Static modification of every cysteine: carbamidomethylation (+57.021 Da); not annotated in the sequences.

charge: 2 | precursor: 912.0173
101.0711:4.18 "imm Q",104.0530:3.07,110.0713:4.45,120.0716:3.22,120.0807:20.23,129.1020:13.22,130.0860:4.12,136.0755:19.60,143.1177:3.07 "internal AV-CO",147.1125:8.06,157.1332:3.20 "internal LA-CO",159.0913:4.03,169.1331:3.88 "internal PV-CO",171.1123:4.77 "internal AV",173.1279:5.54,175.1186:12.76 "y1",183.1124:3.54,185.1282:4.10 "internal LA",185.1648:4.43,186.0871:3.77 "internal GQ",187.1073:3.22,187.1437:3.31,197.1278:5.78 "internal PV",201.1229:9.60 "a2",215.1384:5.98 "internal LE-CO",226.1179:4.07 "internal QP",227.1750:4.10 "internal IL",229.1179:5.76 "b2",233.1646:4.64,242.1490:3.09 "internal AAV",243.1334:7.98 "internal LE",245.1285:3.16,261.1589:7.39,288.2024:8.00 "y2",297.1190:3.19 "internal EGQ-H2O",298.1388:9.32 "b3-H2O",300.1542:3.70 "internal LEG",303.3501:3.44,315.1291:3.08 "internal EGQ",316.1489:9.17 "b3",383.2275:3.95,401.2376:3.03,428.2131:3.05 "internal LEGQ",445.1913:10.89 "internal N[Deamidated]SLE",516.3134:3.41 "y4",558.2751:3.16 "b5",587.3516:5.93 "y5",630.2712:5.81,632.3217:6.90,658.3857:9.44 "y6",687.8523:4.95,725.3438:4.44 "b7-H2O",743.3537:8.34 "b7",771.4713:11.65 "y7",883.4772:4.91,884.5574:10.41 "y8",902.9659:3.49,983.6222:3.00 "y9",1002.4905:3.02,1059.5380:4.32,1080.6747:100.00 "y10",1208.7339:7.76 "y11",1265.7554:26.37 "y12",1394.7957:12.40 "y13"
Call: IN[Deamidated]SLEGQPVILAAVELR
Chance of being right: 98%
Modified residues: deamidation on N2
Formula: C81H139N21O26
Share of listed intensity explained: 68%
Bond coverage: 14 of 16

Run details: Sample details: organism: microbial mat metagenome (Epsilon- and Gammaproteobacteria); material: filamentous microbial biofilm; setting: shallow-water marine gas vent, about 3 m depth; extract: total protein, Laemmli buffer and urea, in-gel trypsin digest; method: label-free nanoLC-MS/MS, C18, Q Exactive HF, data-dependent acquisition. Digestion of the proteins employed trypsin.